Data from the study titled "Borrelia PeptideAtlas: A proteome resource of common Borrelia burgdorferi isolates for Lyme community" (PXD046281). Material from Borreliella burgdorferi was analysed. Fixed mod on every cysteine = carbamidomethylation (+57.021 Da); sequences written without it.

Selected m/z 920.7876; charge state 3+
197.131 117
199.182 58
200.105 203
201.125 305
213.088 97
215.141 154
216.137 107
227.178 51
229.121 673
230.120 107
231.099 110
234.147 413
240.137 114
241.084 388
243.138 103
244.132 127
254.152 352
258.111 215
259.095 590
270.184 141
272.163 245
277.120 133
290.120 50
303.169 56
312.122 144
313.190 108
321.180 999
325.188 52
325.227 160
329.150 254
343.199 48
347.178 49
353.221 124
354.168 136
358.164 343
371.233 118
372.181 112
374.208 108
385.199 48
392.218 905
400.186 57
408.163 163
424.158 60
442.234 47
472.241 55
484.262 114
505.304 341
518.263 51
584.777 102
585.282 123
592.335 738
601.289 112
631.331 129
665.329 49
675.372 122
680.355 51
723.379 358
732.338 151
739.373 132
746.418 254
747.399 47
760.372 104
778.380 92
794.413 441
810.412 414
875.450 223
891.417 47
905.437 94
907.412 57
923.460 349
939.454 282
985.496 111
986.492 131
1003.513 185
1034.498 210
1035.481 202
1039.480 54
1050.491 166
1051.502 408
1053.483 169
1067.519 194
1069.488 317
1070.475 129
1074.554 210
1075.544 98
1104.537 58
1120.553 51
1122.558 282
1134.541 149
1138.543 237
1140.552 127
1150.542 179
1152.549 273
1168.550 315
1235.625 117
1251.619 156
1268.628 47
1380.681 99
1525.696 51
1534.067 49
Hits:
* LGTVMFEM[+15.9949]SGVVEELAQEAMSLASSK - 75%
* LGTVMFEMSGVVEELAQEAM[+15.9949]SLASSK - 20%
Neutral mass: 2759.341 Da
Fragment matches, taking the likeliest candidate:
int(AQ): 200.105
int(TV): 201.125
int(EL-CO): 215.141
y2-H2O: 216.137
int(VE): 229.121
int(QE-CO): 230.120
int(EE-CO): 231.099
y2: 234.147
int(EE-H2O): 241.084
int(EL): 243.138
int(SGV): 244.132
b3-H2O: 254.152
int(QE): 258.111
int(EE): 259.095
b3: 272.163
int(FE): 277.120
int(AMS): 290.120
y3-H2O: 303.169
int(LAQ): 313.190
y3: 321.180
int(AQE): 329.150
int(SGVV): 343.199
b4-H2O: 353.221
int(EEL-H2O): 354.168
int(VEE): 358.164
b4: 371.233
int(EEL): 372.181
y4-H2O: 374.208
y4: 392.218
int(AQEA): 400.186
int(MFE): 408.163
int(FEM[+15.9949]): 424.158
int(ELAQ): 442.234
b5-H2O: 484.262
y5: 505.304
y6: 592.335
b6-H2O: 631.331
y7: 723.379
b7-H2O: 760.372
y8: 794.413
b8-H2O: 907.412
y9: 923.460
y10-NH3: 1034.498
b10: 1069.488
b10 M+1: 1070.475
y11-H2O: 1104.537
y11: 1122.558
a11: 1140.552
b11-H2O: 1150.542
b11: 1168.550
prec++: 1380.681
b14: 1525.696